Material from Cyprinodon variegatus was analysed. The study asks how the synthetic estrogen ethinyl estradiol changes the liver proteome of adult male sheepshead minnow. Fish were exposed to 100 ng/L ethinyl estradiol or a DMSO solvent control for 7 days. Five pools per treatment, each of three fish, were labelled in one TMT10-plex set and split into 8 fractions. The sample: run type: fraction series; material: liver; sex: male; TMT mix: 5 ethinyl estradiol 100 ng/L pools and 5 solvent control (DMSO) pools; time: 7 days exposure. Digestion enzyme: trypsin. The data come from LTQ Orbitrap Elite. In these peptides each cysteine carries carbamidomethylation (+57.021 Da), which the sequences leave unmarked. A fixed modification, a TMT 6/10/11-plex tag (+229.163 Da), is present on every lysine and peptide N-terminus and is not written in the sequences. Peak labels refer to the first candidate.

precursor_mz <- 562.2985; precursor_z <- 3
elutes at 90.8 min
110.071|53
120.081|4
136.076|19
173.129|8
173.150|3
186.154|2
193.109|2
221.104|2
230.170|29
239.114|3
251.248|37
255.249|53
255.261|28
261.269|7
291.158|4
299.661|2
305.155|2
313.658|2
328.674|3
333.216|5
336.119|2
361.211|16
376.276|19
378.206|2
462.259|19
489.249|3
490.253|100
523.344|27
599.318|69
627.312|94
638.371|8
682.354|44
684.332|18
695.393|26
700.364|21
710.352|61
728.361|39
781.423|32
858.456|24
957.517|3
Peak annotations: 376.276 = y_1, 523.344 = y_2, 638.371 = y_3, 695.393 = y_4, 858.456 = y_5, 957.517 = y_6, 361.211 = b_1, 490.253 = b_2, 627.312 = b_3, 728.361 = b_4, 305.155 = b_3-H2O^2, 710.352 = b_4-H2O, 333.216 = a_1, 462.259 = a_2, 599.318 = a_3, 700.364 = a_4, 221.104 = internal-HT-H2O, 239.114 = internal-HT, 336.119 = internal-YGD, 110.071 = H immonium, 120.081 = F immonium, 136.076 = Y immonium, 230.170 = cleaved tag
First choice: MEHTVYGDFK
Chance of being right: 99%
Formula: C71[13C]8H119N15[15N]2O21S; Calculated monoisotopic mass: 1683.8696 Da; Precursor error: +2.4 ppm; Share of listed intensity explained: 72%; Backbone bonds with an ion: 9 of 9; Taxon: Cyprinodon variegatus; Neutral mass: 1683.874 Da